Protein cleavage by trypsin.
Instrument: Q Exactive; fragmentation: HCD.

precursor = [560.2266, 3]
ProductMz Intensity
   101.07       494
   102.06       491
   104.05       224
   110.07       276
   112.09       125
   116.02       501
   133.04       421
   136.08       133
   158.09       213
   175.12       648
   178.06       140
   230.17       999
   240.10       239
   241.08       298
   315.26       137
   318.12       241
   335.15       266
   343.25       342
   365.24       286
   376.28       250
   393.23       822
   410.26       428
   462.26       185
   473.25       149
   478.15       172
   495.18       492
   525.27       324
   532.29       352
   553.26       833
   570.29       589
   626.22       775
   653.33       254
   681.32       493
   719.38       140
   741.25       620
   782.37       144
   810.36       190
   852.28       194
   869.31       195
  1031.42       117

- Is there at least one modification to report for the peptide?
  Yes, this peptide carries a TMT 6/10/11-plex tag on the N-terminus, carbamidomethylation on C2, carbamidomethylation on C8 and carbamidomethylation on C9.

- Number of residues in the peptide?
  The peptide is 10 residues long.

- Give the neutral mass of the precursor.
  It is 1677.658 Da, since (m/z − 1.00728) × 3 gives that value.

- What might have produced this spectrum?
  - (+229.16)-YC(+57.02)QEQDMC(+57.02)C(+57.02)R, almost certain, 99%

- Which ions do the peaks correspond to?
  101.07 → Q immonium
102.06 → E immonium
104.05 → M immonium
112.09 → R-NH3 immonium
133.04 → C(cam) immonium
136.08 → Y immonium
158.09 → y(1)-NH3
175.12 → y(1)
230.17 → tag ion
318.12 → y(2)-NH3
335.15 → y(2)
365.24 → a(1)
393.23 → b(1)
478.15 → y(3)-NH3
495.18 → y(3)
525.27 → a(2)
553.26 → b(2)
626.22 → y(4)
653.33 → a(3)
681.32 → b(3)
741.25 → y(5)
782.37 → a(4)
810.36 → b(4)
852.28 → y(6)-NH3
869.31 → y(6)